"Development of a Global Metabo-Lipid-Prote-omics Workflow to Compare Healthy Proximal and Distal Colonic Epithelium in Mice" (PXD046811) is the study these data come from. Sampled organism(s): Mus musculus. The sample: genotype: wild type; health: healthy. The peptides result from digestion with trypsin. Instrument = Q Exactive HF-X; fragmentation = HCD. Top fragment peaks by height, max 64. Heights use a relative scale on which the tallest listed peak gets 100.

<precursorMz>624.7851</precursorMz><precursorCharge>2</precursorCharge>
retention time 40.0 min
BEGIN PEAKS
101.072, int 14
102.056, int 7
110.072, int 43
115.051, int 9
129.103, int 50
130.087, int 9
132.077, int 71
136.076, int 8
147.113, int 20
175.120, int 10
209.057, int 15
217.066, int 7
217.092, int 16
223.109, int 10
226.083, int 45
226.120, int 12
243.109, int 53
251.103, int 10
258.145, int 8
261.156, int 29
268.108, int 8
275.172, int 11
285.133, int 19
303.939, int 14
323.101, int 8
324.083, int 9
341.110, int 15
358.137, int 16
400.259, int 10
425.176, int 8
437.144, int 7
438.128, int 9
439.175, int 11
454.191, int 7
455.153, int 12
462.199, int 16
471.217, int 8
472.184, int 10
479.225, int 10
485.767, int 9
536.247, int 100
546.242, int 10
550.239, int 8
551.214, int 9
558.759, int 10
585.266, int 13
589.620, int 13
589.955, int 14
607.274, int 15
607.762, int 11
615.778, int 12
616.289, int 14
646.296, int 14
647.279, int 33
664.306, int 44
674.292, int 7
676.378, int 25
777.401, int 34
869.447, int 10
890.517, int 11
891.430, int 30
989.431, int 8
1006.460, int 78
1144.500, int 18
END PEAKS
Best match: NQDNLQGW[Dioxidation]NK 0.90
Formula: C51H77N17O20 | Precursor mass error: +2.1 ppm | Intensity explained: 53% | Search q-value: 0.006 | Source protein: UMP-CMP kinase (Cmpk1, Q9DBP5) | Measured neutral mass: 1247.556 Da
Interpreted peaks:
101.072  immonium Q
129.103  y1-H2O
130.087  y1-NH3
147.113  y1
226.083  b2-NH3
243.109  b2
261.156  y2
341.110  b3-NH3
358.137  b3
455.153  b4-NH3
462.199  y3-NH3
471.217  int QDNL
472.184  b4
479.225  y3
536.247  y4
558.759  y9-H2O^2
585.266  b5
615.778  precursor-H2O^2
647.279  y5-NH3
664.306  y5
891.430  y7
989.431  y8-NH3
1006.460  y8